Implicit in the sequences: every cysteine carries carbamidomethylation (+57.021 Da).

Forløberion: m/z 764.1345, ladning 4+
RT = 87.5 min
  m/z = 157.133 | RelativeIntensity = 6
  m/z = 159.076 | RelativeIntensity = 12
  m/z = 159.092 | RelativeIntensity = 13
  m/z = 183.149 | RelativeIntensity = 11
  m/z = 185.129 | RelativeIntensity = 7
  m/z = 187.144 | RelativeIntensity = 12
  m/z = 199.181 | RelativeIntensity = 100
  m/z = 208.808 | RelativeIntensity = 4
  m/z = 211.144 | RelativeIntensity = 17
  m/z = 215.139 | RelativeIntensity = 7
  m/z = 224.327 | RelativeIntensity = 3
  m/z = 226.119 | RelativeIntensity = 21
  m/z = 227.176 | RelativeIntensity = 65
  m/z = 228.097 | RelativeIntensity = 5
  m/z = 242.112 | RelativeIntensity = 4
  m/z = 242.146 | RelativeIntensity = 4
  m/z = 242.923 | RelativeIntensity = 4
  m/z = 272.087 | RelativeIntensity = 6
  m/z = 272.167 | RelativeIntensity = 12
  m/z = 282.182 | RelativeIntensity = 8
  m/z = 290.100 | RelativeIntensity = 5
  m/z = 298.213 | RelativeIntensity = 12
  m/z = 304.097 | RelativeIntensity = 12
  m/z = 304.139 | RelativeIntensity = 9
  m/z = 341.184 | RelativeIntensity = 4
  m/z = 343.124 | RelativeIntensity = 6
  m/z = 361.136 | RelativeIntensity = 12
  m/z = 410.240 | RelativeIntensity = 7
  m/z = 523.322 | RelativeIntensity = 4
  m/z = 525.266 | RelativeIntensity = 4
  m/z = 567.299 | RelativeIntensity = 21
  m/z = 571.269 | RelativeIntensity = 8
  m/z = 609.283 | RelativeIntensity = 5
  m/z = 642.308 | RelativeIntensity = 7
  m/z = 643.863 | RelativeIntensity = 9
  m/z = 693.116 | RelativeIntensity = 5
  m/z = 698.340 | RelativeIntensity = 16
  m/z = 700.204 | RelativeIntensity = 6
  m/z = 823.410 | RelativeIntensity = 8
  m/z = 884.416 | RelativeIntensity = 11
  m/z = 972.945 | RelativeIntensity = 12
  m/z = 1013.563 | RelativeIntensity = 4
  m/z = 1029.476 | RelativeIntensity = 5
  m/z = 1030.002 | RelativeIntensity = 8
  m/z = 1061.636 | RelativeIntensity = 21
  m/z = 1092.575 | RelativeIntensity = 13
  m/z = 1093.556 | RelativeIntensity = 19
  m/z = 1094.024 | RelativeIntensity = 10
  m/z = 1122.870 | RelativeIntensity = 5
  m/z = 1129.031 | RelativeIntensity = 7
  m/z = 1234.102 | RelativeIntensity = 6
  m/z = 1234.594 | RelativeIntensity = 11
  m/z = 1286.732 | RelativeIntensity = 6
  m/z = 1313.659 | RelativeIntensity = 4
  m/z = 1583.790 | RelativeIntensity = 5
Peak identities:
272.17,y2 +PR
567.30,y5 +GTH
698.34,y6 +M
884.42,y7 +W
972.95,y16²⁺
1129.03,y19²⁺ +AQI
1234.10,y21²⁺ +PL
227.18,b2 +LL
298.21,b3 +A
1092.58,b11-NH3
199.18,a2
157.13,internal LA-CO
159.08,internal AS
183.15,internal PL-CO
185.13,internal LA
211.14,internal PL
272.09,internal SSD-H2O
282.18,internal PLA
290.10,internal SSD
361.14,internal ASSD
410.24,internal PLAQ
523.32,internal PLAQI
159.09,imm(W)
1234.59,y21²⁺ M+1
Sequences that fit:
1. LLASSDPLAQISEDRPYAELWMGTHPR (strong)
Error: +0.4 ppm
Bond coverage: 9 of 26
Taxon: Bos taurus
Neutral mass: 3052.509 Da
Order not shown by the fragments: S4-D6, P7-L8, A9-I11, S12-L20, G23-H25, P26-R27

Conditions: Sample species: Bos taurus. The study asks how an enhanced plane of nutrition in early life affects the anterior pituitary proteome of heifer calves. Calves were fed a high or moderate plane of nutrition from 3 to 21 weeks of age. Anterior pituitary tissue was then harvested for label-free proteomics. Digestion of the proteins employed trypsin. Fragmentation: HCD; instrument: Q Exactive HF.